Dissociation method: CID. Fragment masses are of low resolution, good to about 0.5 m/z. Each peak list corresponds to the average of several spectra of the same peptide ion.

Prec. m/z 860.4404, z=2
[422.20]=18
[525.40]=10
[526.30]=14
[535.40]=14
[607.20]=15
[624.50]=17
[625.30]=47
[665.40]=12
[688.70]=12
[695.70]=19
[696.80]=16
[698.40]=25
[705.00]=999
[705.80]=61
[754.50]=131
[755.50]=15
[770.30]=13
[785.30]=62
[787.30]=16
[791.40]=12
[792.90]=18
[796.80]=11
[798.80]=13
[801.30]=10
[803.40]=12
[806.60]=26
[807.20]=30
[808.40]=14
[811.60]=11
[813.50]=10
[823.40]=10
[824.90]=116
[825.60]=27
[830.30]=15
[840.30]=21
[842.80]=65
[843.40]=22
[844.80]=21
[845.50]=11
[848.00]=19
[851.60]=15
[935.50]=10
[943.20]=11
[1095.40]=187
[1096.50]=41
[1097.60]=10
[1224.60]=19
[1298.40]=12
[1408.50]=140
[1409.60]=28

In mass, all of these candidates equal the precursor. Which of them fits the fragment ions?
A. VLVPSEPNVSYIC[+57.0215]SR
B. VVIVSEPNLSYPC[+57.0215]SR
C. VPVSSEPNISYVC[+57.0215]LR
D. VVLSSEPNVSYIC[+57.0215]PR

Option A, VLVPSEPNVSYIC[+57.0215]SR.

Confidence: confident
What each peak is: 705.00 is y12++; 1095.40 is y9; 1408.50 is y12; 754.50 is y13++; 785.30 is y6; 625.30 is b6; 1096.50 is y9 13C; 1409.60 is y12 13C; 698.40 is y5